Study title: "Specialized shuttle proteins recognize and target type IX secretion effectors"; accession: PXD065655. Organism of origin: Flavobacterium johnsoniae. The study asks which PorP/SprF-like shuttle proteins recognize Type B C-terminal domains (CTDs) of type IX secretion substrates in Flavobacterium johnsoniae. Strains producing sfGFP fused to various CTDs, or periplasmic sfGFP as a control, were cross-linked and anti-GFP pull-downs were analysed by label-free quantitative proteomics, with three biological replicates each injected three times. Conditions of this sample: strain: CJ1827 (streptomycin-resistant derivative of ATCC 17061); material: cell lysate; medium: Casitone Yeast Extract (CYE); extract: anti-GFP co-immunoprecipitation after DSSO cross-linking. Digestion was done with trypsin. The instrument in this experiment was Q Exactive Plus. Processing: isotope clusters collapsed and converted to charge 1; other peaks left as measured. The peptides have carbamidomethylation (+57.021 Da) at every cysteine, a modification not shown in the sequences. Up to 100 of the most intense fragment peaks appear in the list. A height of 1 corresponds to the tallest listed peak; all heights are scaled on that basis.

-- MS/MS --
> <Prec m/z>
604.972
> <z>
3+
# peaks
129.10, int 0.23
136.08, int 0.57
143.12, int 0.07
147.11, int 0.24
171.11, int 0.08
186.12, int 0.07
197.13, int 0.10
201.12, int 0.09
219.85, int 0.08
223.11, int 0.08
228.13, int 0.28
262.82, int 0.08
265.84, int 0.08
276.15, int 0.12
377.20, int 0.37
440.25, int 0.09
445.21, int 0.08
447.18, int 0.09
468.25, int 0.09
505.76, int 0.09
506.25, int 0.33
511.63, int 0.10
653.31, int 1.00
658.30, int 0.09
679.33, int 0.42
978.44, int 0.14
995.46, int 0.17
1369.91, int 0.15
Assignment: ASLNVYGLDNLFETEK, 0.90
Modifications: none | Chemical formula: C81H125N19O28 | Matched intensity: 70% | Cleavages seen: 6 of 15 | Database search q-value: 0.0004 | Protein: Uncharacterized protein (SAMN05444388_104378, A0A1M5N236) | Observed mass: 1811.894 Da
Fragment ions: {"y1-H2O+": 129.10, "imm(Y)": 136.08, "internal GL-CO": 143.12, "y1+": 147.11, "internal GL": 171.11, "internal SL": 201.12, "internal LN": 228.13, "y2+": 276.15, "y3+": 377.20, "b5-NH3+": 468.25, "y4+": 506.25, "y5+": 653.31, "y8-NH3+": 978.44, "y8+": 995.46}